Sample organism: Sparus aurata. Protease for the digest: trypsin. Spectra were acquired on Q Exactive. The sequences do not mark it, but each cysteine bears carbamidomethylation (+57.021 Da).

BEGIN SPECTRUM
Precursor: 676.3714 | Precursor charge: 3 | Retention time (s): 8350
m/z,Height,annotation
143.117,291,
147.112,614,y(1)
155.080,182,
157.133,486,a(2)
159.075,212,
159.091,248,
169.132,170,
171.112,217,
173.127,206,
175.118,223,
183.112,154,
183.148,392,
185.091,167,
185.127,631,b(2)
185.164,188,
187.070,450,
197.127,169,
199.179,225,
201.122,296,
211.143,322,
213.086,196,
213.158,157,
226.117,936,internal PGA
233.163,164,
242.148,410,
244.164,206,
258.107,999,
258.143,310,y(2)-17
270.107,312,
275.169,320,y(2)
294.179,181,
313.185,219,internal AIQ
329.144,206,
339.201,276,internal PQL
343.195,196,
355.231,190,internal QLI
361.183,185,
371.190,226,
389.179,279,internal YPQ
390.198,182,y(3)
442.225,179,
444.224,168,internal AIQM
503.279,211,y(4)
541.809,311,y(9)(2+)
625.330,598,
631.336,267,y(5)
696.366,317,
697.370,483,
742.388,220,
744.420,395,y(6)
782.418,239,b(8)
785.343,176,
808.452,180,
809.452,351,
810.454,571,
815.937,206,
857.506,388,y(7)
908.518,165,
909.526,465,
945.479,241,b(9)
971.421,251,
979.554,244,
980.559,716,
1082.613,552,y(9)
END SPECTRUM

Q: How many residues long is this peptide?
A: Length: 18 residues.

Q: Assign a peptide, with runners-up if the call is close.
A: IAIQMPGAYPQLIQLDQK [confident]

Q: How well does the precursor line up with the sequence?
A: Error +0.1 ppm vs. calculated m/z 676.3713.

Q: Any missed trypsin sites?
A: No missed sites.